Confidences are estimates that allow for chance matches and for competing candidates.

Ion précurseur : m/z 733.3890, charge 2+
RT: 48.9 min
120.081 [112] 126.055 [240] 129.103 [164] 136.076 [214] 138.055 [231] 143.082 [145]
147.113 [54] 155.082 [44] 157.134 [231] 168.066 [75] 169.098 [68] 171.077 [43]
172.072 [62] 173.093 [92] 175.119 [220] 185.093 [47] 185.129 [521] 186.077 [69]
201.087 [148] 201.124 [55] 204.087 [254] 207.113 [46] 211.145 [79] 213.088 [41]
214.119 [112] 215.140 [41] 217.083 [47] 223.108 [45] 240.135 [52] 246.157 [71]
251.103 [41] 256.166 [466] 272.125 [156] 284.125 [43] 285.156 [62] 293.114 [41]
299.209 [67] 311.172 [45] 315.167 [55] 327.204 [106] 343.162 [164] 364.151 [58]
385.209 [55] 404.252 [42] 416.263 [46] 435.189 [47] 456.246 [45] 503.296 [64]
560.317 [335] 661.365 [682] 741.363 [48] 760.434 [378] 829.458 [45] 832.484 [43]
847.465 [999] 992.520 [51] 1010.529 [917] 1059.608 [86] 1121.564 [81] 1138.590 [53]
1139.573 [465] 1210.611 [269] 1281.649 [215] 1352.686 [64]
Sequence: IAAAQ(+0.98)YSVTGSAVAR - near certain, 99%
Monoisotopic mass: 1464.7573 Da; Matched intensity: 77%; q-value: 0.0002; Neutral mass: 1464.763 Da
What each peak is: 175.12 = y1; 246.16 = y2; 416.26 = y4; 503.30 = y5; 560.32 = y6; 661.37 = y7; 760.43 = y8; 847.47 = y9; 1010.53 = y10; 1139.57 = y11; 1210.61 = y12; 1281.65 = y13; 1352.69 = y14; 185.13 = b2; 256.17 = b3; 327.20 = b4; 456.25 = b5; 829.46 = y9-H2O; 992.52 = y10-H2O; 157.13 = a2; 299.21 = a4; 143.08 = AA internal; 173.09 = AQ(+0.98)-CO internal; 201.09 = AQ(+0.98) internal; 201.12 = VT internal; 214.12 = AAA internal; 223.11 = YS-CO internal; 251.10 = YS internal; 272.13 = AAQ(+0.98) internal; 293.11 = Q(+0.98)Y internal; 315.17 = GSAV internal; 343.16 = AAAQ(+0.98) internal; 364.15 = AQ(+0.98)Y internal; 435.19 = AAQ(+0.98)Y internal; 136.08 = imm(Y)

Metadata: Experimental condition: organism: Mus musculus; material: brain; treatment: sialidase. The proteins were cleaved with trypsin. MS/MS on Orbitrap Fusion Lumos, fragmentation by HCD.